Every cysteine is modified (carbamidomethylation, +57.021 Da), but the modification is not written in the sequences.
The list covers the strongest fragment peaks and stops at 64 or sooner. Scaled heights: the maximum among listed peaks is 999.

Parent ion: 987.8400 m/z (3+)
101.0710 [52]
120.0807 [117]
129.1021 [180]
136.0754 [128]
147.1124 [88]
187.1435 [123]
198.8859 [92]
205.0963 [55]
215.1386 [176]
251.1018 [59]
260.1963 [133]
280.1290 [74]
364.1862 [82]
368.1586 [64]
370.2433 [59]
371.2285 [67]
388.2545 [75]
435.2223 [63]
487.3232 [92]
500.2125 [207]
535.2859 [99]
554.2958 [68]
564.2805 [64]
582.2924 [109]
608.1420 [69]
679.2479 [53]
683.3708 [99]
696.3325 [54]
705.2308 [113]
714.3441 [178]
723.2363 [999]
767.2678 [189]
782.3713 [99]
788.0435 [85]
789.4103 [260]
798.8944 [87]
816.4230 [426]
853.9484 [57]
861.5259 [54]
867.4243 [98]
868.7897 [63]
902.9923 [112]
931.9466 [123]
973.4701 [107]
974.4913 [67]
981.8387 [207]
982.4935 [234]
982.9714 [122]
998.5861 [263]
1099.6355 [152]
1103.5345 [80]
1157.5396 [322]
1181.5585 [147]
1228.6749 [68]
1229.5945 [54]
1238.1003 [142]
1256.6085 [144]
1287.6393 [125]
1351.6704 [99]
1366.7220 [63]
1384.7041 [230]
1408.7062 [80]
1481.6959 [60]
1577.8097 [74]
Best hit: ELDTAIRENDVKPDHETPATEIVQLK (strong, 90%)
Elemental formula: C127H209N35O46
Precursor error: -3.7 ppm
Observed mass: 2960.498 Da
Fragment matches: 101.0710: imm Q, 129.1021: y1-H2O+, 147.1124: y1+, 215.1386: a2+, 260.1963: y2+, 368.1586: int(HET), 370.2433: y3-H2O+, 371.2285: y3-NH3+, 388.2545: y3+, 487.3232: y4+, 683.3708: y12++, 789.4103: y14++, 798.8944: b14++, 867.4243: b15++, 868.7897: y23+++, 902.9923: y16++, 931.9466: b16++, 973.4701: b17-H2O++, 981.8387: precursor-H2O+++, 998.5861: y9+, 1099.6355: y10+, 1157.5396: b10+, 1181.5585: b21++, 1228.6749: y11+, 1229.5945: b22-NH3++, 1238.1003: b22++, 1256.6085: b11+, 1287.6393: b23++, 1351.6704: b24++, 1384.7041: b12+, 1577.8097: y14+

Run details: The biological source of the sample is Homo sapiens. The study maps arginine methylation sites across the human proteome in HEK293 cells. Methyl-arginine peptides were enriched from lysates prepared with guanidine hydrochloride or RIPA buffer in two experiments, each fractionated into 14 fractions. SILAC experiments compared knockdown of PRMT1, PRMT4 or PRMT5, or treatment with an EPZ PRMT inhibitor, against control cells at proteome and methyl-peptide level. Sample conditions: strain: HEK293; material: cells; extract: total proteome; method: SILAC labelling; fraction: 01. The proteins were cleaved with trypsin. Fragmentation = HCD.